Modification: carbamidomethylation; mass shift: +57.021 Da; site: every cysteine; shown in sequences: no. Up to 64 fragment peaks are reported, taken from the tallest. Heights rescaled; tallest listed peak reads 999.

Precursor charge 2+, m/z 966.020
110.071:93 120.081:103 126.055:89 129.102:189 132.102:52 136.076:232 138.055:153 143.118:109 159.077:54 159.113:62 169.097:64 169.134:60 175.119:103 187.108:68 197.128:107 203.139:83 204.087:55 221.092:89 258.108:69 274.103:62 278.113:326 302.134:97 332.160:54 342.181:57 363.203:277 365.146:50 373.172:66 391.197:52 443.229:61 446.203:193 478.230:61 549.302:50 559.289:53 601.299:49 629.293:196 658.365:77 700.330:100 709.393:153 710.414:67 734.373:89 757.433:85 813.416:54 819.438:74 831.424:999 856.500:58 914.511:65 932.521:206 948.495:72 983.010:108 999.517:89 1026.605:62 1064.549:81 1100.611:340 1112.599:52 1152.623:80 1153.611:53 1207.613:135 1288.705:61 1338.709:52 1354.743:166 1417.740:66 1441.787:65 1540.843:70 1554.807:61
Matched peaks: 132.102 = y1, 203.139 = y2, 734.373 = y7, 831.424 = y8, 999.517 = y10, 1112.599 = y11, 1354.743 = y14, 1540.843 = y16, 221.092 = b2, 278.113 = b3, 391.197 = b4, 478.230 = b5, 819.438 = b9, 932.521 = b10, 1100.611 = b12, 1441.787 = b15, 813.416 = y8-H2O, 559.289 = b6-H2O, 914.511 = b10-H2O, 363.203 = a4, 159.077 = int(TG), 159.113 = int(SV-CO), 169.097 = int(PA), 187.108 = int(SV), 258.108 = int(GEA), 342.181 = int(PPF), 443.229 = int(PPFT), 629.293 = int(PPFTGE), 120.081 = Imm-F, 136.076 = Imm-Y
Likeliest peptide: YGGISVGGKLPAPPFTGEAL
Estimated probability: 99%
Chemical formula: C90H139N21O26 | Bond coverage: 12 of 19 | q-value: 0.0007 | Organism: Bos taurus

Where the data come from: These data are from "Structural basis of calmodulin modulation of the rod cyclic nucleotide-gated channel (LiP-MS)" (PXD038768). The origin of the sample is Bos taurus. Limited proteolysis coupled to mass spectrometry (LiP-MS) was used to map structural changes in the rod cyclic nucleotide-gated channel when it binds calmodulin, directly in native bovine rod outer segment membranes. Membrane suspensions were incubated with increasing amounts of calmodulin (0-3 ug) and briefly digested with proteinase K (LiP), or mock-treated with water as trypsin-only controls, in quadruplicates. Experimental condition: material: rod outer segment membranes. The digesting enzyme was trypsin. Fragmentation: HCD; instrument: Orbitrap Exploris 480.